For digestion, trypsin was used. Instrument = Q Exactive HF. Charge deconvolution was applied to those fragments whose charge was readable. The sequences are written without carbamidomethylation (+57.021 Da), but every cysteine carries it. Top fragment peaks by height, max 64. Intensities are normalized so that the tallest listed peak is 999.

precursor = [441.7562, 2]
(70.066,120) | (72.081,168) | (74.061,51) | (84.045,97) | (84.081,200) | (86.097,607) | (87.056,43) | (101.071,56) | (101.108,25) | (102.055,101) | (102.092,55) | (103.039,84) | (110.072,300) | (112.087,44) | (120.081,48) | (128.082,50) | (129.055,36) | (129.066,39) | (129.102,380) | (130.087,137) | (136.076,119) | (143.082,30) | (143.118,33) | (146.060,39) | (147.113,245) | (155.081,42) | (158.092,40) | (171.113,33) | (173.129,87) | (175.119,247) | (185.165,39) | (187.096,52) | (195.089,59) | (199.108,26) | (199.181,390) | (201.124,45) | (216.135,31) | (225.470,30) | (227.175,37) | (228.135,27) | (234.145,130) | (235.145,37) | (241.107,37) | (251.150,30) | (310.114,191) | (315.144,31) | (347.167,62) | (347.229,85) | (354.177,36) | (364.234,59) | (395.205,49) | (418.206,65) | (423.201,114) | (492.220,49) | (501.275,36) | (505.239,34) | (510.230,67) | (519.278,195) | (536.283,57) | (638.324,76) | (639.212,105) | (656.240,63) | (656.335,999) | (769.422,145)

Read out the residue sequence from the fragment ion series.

Precursor: m/z 441.7562; charge: 2+; neutral mass: 881.498 Da.

The y ladder begins at 19.018 (water plus a proton) and is read from the C-terminus:
y1 147.113: +128.095 = K
y2 234.145: +87.032 = S
y3 347.229: +113.084 = L/I
y5 519.278: +172.049 = a gap consistent with D + G
y6 656.335: +137.057 = H
y7 769.422: +113.087 = L/I
Beyond the last y ion, up to the whole peptide (MH+): 113.08 = L/I

b ladder, read from the N-terminal end, beginning with a proton (1.007):
b2 227.175: +226.168 = a mass that would fit L/I + L/I
b3 364.234: +137.059 = H
b5 536.283: +172.049 = a gap consistent with D + G
From the final b ion to the whole peptide (MH+ minus water): 328.21 = a gap of unknown composition

Partial sequence: LLH[172.049]LSK. Any L could be I.

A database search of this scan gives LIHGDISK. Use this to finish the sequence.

GD weighs 172.048, for the gap of 172.049.
Whole peptide: calculated 881.497 Da, measured 881.498.

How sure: 99%
Peak identities: 656.335 y6, 86.097 L/I immonium, 199.181 a2, 129.102 y1-H2O, 110.072 H immonium, 147.113 y1, 84.081 K-NH3 immonium, 519.278 y5, 310.114 int. HGD, 769.422 y7, 130.087 y1-NH3, 234.145 y2, 423.201 int. IHGD, 173.129 int. IS-CO, 347.229 y3, 638.324 y6-H2O, 195.089 int. HG, 364.234 b3, 536.283 b5, 201.124 int. IS, 227.175 b2, 216.135 y2-H2O, 251.150 int. IH, 101.108 K immonium